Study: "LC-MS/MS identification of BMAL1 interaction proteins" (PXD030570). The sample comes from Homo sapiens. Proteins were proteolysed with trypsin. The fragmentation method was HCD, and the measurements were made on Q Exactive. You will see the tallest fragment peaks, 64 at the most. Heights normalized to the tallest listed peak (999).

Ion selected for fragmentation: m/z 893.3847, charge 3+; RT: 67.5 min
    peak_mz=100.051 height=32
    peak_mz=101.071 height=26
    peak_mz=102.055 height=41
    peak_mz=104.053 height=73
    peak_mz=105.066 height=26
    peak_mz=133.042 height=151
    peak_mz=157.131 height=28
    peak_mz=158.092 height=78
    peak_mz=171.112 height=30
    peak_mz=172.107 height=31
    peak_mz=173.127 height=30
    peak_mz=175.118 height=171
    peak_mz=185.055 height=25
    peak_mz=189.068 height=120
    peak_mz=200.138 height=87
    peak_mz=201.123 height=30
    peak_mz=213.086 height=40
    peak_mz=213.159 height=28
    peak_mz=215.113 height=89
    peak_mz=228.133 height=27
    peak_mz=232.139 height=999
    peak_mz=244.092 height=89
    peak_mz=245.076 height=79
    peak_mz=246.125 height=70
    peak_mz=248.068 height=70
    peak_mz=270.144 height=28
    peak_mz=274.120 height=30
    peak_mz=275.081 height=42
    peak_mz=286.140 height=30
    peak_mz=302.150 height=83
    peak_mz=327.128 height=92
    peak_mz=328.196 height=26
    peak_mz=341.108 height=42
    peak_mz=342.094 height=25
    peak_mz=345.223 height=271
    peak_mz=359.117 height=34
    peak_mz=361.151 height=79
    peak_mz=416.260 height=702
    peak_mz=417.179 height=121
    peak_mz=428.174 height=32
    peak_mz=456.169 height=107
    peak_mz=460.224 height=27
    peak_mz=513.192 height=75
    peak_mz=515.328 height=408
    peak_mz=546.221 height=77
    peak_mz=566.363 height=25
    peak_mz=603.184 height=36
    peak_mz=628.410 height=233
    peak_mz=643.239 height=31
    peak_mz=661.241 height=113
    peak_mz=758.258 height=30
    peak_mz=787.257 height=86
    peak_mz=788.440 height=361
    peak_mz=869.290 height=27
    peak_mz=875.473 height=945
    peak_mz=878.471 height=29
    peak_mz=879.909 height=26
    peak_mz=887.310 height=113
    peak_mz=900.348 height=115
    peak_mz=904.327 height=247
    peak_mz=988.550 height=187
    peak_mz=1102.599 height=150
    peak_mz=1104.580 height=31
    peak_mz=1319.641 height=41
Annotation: y2 = 232.139, y8 = 875.473, y4 = 416.260, y5 = 515.328, y7 = 788.440, y3 = 345.223, b8 = 904.327, y6 = 628.410, y9 = 988.550, y1 = 175.118, immonium C(cam) = 133.042, y10 = 1102.599, b4 = 417.179, b2 = 189.068, b6 = 661.241, b8-NH3 = 887.310, internal DNEP = 456.169, internal PDN = 327.128, y2-NH3 = 215.113, internal NE = 244.092, internal NL-CO = 200.138, b3 = 302.150, internal DE = 245.076, internal LSC(+57.02) = 361.151, y1-NH3 = 158.092, b5 = 546.221, internal PDNEG = 513.192, immonium M = 104.053, internal C(+57.02)L-CO = 246.125, internal SC(+57.02) = 248.068, internal EDN-H2O = 341.108, internal C(+57.02)N = 275.081, y12 = 1319.641, immonium E = 102.055, internal PD = 213.086, internal EDN = 359.117, b6-H2O = 643.239, internal LS = 201.123, internal GLD = 286.140, internal GL = 171.112, b7-NH3 = 758.258, internal LS-CO = 173.127, internal C(+57.02)L = 274.120, internal LV = 213.159, internal NL = 228.133, y3-NH3 = 328.196
Candidate sequences:
1. MGLDEDNEPDNEGC(+57.02)NLSC(+57.02)LVAIGR (prob. 99%)
Modifications: carbamidomethylation on C14 and carbamidomethylation on C18
Elemental formula: C106H172N32O43S3
Calculated monoisotopic mass: 2677.1418 Da
Explained intensity: 91%
Protein: Basic helix-loop-helix ARNT-like protein 1 (BMAL1, O00327)
Neutral mass: 2677.132 Da
Order not shown by the fragments: M1-G2, N7-E8, P9-E12, G13-C14